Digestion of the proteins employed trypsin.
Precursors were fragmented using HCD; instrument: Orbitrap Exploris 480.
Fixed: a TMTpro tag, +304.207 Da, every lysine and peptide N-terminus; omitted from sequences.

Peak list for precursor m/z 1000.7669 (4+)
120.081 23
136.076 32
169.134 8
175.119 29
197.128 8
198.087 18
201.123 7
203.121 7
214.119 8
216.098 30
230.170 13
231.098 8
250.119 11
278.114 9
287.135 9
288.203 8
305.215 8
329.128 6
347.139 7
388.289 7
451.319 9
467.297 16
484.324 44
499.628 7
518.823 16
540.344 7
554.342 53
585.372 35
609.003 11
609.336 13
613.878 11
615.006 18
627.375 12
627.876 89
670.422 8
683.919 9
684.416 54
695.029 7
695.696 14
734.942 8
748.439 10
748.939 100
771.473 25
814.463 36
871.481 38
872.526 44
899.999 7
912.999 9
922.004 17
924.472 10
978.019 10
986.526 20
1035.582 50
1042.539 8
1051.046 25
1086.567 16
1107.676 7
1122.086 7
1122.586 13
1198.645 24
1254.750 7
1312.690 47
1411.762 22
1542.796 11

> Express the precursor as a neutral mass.
3999.038 Da = 4 × (m/z − 1.00728).

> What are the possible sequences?
GKNQAFIEMNTEEAANTMVNYYTSVTPVLR (very strong, 99%)

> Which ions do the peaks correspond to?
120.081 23 immonium F
136.076 32 immonium Y
169.134 8 internal PV-CO
175.119 29 y1
197.128 8 internal PV
198.087 18 internal NT-H2O
201.123 7 internal VT
203.121 7 none
214.119 8 internal VN
216.098 30 internal NT
230.170 13 none
231.098 8 internal TE
250.119 11 internal NY-CO
278.114 9 internal NY
287.135 9 internal ANT
288.203 8 y2
305.215 8 whole tag
329.128 6 internal MNT-H2O
347.139 7 internal MNT
388.289 7 none
451.319 9 none
467.297 16 y4-NH3
484.324 44 y4
499.628 7 none
518.823 16 b4++
540.344 7 none
554.342 53 b5++
585.372 35 y5
609.003 11 none
609.336 13 none
613.878 11 none
615.006 18 none
627.375 12 none
627.876 89 b6++
670.422 8 none
683.919 9 none
684.416 54 b7++
695.029 7 none
695.696 14 none
734.942 8 none
748.439 10 none
748.939 100 b8++
771.473 25 y7
814.463 36 b9++
871.481 38 b10++
872.526 44 y8
899.999 7 none
912.999 9 b11-H2O++
922.004 17 b11++
924.472 10 none
978.019 10 b12-NH3++
986.526 20 b12++
1035.582 50 y9
1042.539 8 b13-NH3++
1051.046 25 b13++
1086.567 16 b14++
1107.676 7 b5
1122.086 7 b15++
1122.586 13 b15++ iso1
1198.645 24 y10
1254.750 7 b6
1312.690 47 y11
1411.762 22 y12
1542.796 11 y13

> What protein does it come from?
Polypyrimidine tract-binding protein 1 (PTBP1, P26599), residues 93 to 122.

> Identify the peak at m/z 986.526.
At m/z 986.526: b12++, corresponding to the first 12 residues (GKNQAFIEMNTE), charge 2+.

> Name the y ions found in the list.
y1, y2, y4, y5, y7, y8, y9, y10, y11, y12 and y13.